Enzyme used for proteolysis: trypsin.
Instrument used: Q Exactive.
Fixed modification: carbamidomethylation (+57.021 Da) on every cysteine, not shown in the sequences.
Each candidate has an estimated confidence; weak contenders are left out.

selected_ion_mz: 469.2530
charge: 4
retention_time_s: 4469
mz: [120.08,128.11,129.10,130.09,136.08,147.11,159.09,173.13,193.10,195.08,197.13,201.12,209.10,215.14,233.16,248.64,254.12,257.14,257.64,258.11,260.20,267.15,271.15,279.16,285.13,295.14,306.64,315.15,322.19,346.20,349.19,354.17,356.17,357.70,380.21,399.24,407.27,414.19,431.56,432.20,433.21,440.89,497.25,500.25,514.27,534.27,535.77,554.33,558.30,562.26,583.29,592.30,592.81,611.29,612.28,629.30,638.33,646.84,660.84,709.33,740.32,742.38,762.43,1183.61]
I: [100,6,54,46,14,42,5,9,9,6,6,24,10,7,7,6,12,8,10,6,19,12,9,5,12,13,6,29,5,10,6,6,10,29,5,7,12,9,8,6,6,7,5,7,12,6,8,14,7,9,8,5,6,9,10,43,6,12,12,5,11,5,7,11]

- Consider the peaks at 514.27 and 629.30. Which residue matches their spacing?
  Subtraction gives 115.03, which matches the residue mass of aspartate (D) (115.03).

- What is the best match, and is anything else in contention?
    NRKDDIQELAHFFLK (high, 99%)

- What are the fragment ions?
  120.08,immonium F
129.10,y1-H2O
130.09,y1-NH3
629.30,b5
147.11,y1
315.15,b5 2+
260.20,y2
554.33,y4
295.14,int(FF)
660.84,b11 2+
514.27,b4
267.15,int(FF-CO)
285.13,int(HF)
254.12,b2-NH3
407.27,y3
1183.61,b10
612.28,b5-NH3
356.17,int(AHF)
346.20,y5 2+
257.64,b4 2+
209.10,int(AH)
271.15,b2
611.29,b5-H2O
257.14,int(HF-CO)
558.30,y9-NH3 2+
500.25,b8 2+
762.43,y6
440.89,b11 3+
399.24,b3
258.11,int(QE)
432.20,int(HFF)
306.64,b5-NH3 2+
248.64,b4-H2O 2+
592.81,b10 2+ 13C
742.38,b6
592.30,b10 2+
497.25,b4-NH3
322.19,int(LAH)

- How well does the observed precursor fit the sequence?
  The computed m/z is 469.2534; the error is therefore -0.9 ppm.

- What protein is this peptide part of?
  Sigma-54 dependent transcriptional regulator, putative (TDE_2079, Q73KY8), residues 368 to 382.

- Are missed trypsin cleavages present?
  2, after R2 and K3.

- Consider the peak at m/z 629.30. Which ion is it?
  m/z: 629.30 | Ion: b5 | Description: the first 5 residues (NRKDD), charge 1+